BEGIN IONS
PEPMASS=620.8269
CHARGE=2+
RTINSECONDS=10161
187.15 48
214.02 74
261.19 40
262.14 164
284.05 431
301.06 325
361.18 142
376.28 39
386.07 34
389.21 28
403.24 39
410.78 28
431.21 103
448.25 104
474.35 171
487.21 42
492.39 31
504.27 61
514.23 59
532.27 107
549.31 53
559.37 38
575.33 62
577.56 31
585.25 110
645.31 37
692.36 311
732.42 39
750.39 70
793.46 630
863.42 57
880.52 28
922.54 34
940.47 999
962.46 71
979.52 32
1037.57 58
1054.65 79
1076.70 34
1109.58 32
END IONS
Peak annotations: y2 +DK = 262.14, y3 +V = 361.18, y4 +L = 474.35, y6 +AF = 692.36, y7 +T = 793.46, y8 +F = 940.47, y9 +N = 1054.65, b2 +WN = 301.06, b3 +F = 448.25, b4 +T = 549.31, b7 +AFL = 880.52, b8 +V = 979.52, y8-H2O = 922.54, y9-NH3 = 1037.57, b2-NH3 = 284.05, b3-NH3 = 431.21, b4-NH3 = 532.27, b6-NH3 = 750.39, b7-NH3 = 863.42, b8-NH3 = 962.46
Possible sequences: {"WNFTAFLVDK": "99%"}
Modifications: none; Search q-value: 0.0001; Order taken from the database: A5-F6, D9-K10

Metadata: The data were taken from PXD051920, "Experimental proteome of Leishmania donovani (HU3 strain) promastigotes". Species: Leishmania donovani. Deep proteome profiling of Leishmania donovani HU3 promastigotes used for proteogenomic re-annotation of the genome, including new protein-coding genes, N-terminal extensions and post-translational modifications. A single cultured sample was digested by different procedures (S-Trap or in-gel, trypsin or chymotrypsin) and analysed by LC-MS/MS; there are no experimental groups. Sample conditions: strain: HU3; material: promastigote cells; time: mid-logarithmic growth phase; medium: RPMI with 10% fetal bovine serum and hemin. The enzyme used for digestion was trypsin. Note that the instrument was LTQ Orbitrap Velos. Fragments were measured at unit resolution, so match them within 0.5 m/z.